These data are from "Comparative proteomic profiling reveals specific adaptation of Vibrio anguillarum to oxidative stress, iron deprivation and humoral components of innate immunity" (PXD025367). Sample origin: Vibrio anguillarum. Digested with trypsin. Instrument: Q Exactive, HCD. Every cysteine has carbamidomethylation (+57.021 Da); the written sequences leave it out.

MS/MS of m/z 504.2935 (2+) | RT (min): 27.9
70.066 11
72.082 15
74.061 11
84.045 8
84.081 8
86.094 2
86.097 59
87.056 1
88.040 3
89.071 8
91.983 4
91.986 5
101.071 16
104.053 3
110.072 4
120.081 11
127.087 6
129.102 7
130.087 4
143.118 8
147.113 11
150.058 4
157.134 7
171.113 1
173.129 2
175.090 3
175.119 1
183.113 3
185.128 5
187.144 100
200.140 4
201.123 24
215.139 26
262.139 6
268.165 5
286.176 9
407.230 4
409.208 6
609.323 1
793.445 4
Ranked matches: {"TLAITVFDK": "99%"}
Chemical formula: C47H78N10O14; Backbone bonds with an ion: 6 of 8; Source protein: Ribosome-recycling factor (frr, A0A191W5U5); Protein positions: 64-72; Species: Vibrio anguillarum; Order taken from the database: T1-L2, T5-V6
What each peak is:
| m/z | ion |
|---|---|
| 187.144 | a2 |
| 86.097 | imm L/I |
| 215.139 | b2 |
| 201.123 | internal-TV |
| 72.082 | imm V |
| 120.081 | imm F |
| 74.061 | a1 |
| 147.113 | y1 |
| 286.176 | b3 |
| 84.081 | imm K-NH3 |
| 129.102 | y1-H2O |
| 157.134 | internal-LA-CO |
| 262.139 | y2 |
| 409.208 | y3 |
| 185.128 | internal-LA |
| 268.165 | b3-H2O |
| 130.087 | y1-NH3 |
| 793.445 | y7 |
| 88.040 | imm D |
| 183.113 | internal-TV-H2O |
| 173.129 | internal-TV-CO |
| 609.323 | y5 |